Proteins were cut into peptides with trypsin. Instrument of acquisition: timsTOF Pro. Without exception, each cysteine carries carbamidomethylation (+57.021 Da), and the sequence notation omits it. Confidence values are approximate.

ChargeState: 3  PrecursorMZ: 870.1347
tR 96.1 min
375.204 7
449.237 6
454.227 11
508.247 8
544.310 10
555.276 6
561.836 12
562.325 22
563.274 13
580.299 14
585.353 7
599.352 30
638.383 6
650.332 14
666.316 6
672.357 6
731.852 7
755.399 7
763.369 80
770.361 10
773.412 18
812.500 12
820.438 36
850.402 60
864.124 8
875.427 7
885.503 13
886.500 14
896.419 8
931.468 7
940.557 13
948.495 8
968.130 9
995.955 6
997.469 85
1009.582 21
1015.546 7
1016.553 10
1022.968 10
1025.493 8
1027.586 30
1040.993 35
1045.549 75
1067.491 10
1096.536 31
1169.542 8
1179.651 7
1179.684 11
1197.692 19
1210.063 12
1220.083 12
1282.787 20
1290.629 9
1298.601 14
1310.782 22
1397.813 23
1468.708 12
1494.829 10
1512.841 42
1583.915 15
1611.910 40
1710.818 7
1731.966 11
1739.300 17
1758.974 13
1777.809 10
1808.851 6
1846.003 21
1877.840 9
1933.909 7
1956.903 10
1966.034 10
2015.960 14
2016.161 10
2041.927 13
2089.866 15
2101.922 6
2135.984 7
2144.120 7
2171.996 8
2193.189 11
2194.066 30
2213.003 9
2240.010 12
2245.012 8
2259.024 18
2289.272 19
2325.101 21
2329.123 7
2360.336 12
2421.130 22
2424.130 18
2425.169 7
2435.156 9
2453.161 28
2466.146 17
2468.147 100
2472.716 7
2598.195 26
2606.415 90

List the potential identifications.
FNLKPVLQSLGISDVFSPSAADFR (prob. 99%)

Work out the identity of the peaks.
| m/z | ion |
|---|---|
| 375.204 | b3 |
| 508.247 | y4 |
| 561.836 | b10-H2O++ |
| 562.325 | b10-NH3++ |
| 599.352 | b11++ |
| 638.383 | internal PVLQSL |
| 666.316 | y6 |
| 763.369 | y7 |
| 812.500 | b7 |
| 850.402 | y8 |
| 864.124 | p-H2O+++ |
| 940.557 | b8 |
| 997.469 | y9 |
| 1009.582 | b9-H2O |
| 1015.546 | b19++ |
| 1027.586 | b9 |
| 1096.536 | y10 |
| 1179.684 | b11-H2O |
| 1197.692 | b11 |
| 1282.787 | a12 |
| 1298.601 | y12 |
| 1310.782 | b12 |
| 1397.813 | b13 |
| 1468.708 | y14 |
| 1494.829 | b14-H2O |
| 1512.841 | b14 |
| 1583.915 | a15 |
| 1611.910 | b15 |
| 1758.974 | b16 |
| 1846.003 | b17 |

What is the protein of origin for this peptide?
Serpin peptidase inhibitor, clade E (nexin, plasminogen activator inhibitor type 1), member 3 (A0A8C1XTR8, Cyprinus carpio), residues 344 to 367 (other genes whose proteins hold it: 5).

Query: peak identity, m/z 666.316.
m/z 666.316, ion y6, the last 6 residues (SAADFR), charge 1+.

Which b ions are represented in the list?
b3, b7, b8, b9, b11, b12, b13, b14, b15, b16, b17 and b19.